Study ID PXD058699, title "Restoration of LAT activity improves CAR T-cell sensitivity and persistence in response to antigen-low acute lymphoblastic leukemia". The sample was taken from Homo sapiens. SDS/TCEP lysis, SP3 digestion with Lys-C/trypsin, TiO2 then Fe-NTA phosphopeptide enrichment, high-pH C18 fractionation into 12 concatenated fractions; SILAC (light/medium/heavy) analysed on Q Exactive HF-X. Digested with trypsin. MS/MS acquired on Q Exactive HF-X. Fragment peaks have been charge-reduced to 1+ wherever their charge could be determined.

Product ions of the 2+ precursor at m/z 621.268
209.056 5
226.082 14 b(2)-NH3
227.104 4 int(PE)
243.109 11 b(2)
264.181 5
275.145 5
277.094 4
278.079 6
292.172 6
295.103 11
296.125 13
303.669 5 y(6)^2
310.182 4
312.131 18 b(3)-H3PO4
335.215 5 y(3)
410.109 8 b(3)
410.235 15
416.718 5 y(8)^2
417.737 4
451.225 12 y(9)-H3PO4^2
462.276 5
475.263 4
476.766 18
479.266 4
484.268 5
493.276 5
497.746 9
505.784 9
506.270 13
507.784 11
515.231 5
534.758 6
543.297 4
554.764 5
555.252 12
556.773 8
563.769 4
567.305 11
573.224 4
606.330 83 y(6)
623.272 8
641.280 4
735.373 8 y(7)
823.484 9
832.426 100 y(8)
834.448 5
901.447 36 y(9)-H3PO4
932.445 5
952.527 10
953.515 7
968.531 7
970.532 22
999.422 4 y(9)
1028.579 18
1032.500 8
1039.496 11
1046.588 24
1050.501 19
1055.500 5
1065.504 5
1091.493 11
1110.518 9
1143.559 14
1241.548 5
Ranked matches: {"NQS[+79.9663]PEPSSGPR[+6.0201]": "99%"}
Elemental formula: C40[13C]6H75N16O22P; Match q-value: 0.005; Protein: Raftlin (RFTN1, Q14699); Precursor neutral mass: 1240.521 Da; Order not shown by the fragments: N1-Q2, P6-S8, G9-R11